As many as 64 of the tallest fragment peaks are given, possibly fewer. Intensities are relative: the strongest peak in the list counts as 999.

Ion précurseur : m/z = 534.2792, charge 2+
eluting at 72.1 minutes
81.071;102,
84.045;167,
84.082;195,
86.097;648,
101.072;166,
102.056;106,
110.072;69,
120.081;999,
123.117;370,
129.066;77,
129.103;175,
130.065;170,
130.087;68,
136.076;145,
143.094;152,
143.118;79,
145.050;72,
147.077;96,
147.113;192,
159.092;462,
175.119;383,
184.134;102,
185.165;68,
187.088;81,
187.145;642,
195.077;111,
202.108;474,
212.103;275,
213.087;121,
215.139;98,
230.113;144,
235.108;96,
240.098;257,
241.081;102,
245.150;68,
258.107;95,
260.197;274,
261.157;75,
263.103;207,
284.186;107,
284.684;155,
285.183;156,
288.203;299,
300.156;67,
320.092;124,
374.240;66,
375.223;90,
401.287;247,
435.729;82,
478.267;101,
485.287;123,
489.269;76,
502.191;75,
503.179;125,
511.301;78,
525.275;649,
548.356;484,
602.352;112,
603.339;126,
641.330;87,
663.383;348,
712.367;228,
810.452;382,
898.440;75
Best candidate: QEFDFILR
Probability: 0.99
Also possible: none
Modified residues: none
Formula: C50H74N12O14
Mass error: -0.8 ppm
Intensity explained: 48%
Bonds covered: 6 of 7
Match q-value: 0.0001
Source protein: Coatomer subunit alpha (CPC23, D8LL95)
Location: 1059-1066
Taxon: Ectocarpus siliculosus
Order taken from the database: Q1-E2
Fragment ions: y1 +R 175.119; y2 +L 288.203; y3 +I 401.287; y4 +F 548.356; y5 +D 663.383; y6 +F 810.452; b2 +QE 258.107; b2-H2O 240.098; b2-NH3 241.081; b4-H2O 502.191; b4-NH3 503.179; a1 101.072; a2 230.113; precursor-H2O++ 525.275; internal FD-CO 235.108; internal FD 263.103; internal DFIL 489.269; imm. E-H2O 84.045; imm. L/I 86.097; imm. E 102.056; imm. F 120.081

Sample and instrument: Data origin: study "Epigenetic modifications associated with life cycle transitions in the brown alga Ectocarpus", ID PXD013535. The material is from Ectocarpus siliculosus. Conditions of this sample: strain: Ec32; material: histones from isolated nuclei; extract: acid-extracted histones, SDS-PAGE gel band, protease digest. Digestion enzyme: trypsin. Precursors were fragmented using HCD; instrument: Q Exactive HF-X.